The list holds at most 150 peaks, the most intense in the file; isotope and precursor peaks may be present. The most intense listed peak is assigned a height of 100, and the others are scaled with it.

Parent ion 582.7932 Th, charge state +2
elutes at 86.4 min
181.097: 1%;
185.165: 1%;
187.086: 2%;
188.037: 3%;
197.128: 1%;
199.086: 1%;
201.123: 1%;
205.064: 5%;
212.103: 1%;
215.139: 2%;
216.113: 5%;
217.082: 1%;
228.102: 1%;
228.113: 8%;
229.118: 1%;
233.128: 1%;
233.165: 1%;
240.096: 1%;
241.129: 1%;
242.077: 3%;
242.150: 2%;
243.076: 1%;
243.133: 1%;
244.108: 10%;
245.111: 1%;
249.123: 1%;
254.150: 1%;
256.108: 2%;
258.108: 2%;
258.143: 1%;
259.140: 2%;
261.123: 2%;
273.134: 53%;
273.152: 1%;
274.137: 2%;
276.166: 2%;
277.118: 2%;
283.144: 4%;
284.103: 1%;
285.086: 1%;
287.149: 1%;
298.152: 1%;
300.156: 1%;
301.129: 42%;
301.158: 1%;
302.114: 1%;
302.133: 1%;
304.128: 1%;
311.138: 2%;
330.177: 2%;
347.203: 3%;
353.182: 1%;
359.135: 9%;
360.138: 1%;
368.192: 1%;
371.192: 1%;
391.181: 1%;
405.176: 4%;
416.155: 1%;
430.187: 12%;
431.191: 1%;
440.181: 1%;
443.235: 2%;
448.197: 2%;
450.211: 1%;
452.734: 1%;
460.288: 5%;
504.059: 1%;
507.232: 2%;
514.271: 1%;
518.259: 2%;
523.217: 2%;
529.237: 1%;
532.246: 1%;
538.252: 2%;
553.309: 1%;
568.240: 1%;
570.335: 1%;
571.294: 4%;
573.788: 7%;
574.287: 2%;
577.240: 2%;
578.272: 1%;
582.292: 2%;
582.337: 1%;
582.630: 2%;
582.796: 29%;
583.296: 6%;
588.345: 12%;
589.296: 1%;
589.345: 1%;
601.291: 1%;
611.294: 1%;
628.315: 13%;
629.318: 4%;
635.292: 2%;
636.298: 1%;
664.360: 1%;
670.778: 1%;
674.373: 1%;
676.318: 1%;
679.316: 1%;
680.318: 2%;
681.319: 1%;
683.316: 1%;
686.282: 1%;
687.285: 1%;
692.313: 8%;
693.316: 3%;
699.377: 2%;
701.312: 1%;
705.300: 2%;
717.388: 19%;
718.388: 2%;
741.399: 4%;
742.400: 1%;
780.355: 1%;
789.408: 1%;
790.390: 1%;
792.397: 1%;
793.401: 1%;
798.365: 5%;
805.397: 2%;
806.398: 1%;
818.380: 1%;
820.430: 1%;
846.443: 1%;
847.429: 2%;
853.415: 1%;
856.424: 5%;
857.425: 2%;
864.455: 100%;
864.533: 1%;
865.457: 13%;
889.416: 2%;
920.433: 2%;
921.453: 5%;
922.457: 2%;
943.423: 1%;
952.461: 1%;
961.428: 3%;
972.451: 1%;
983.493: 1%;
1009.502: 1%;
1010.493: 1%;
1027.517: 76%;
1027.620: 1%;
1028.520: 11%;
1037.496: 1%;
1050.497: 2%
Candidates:
* HYFEQLATR (0.99)
Mods: none
Elemental formula: C53H77N15O15
Calculated mass: 1163.5724 Da
Backbone bonds with an ion: 7 of 8
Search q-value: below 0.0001
Measured neutral mass: 1163.572 Da
Peaks accounted for: y7 = 864.455, y8 = 1027.517, a2 = 273.134, b2 = 301.129, parent 2+ = 582.796, y6 = 717.388, y7 M+1 = 865.457, y5 = 588.345, b3-H2O = 430.187, y8 M+1 = 1028.520, parent-H2O 2+ = 573.788, parent 2+ M+1 = 583.296, y4 = 460.288, internal YF-CO = 283.144, internal FEQ = 405.176, y3 = 347.203, y6-H2O = 699.377, y2-NH3 = 259.140, b5 = 705.300, y6 M+1 = 718.388, internal FEQL = 518.259, y2 = 276.166, b4 = 577.240, internal YF = 311.138, b3 = 448.197, y7-NH3 = 847.429, parent-H2O 2+ M+1 = 574.287, internal FE = 277.118, internal EQ = 258.108, internal QL = 242.150, y3-NH3 = 330.177, a2 M+1 = 274.137, b7 = 889.416, b2 M+1 = 302.133, y7-H2O = 846.443, internal YFE = 440.181, b6 = 818.380, b3-H2O M+1 = 431.191, internal EQL-H2O = 353.182, y5-H2O = 570.335, a6 = 790.390, internal YFEQ = 568.240, y8-H2O = 1009.502, internal FE-CO = 249.123, internal EQL = 371.192, y8-NH3 = 1010.493, internal EQ-H2O = 240.096, b8-H2O = 972.451, y5 M+1 = 589.345
Another precursor seems to contribute: GWDLGGAGAGM[Oxidation]R, charge 2, m/z 582.27; its peaks: b2 = 244.108, b3 = 359.135, y4 = 450.211, y5 = 507.232, b5 = 529.237, y6 = 578.272, y7 = 635.292, y8 = 692.313, y9 = 805.397

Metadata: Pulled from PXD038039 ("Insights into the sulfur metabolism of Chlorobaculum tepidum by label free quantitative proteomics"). The sample derives from Chlorobaculum tepidum TLS. The sample: material: whole cell lysate; time: 20 hours post incubation. Cleavage enzyme: trypsin. Method used for fragmentation: HCD.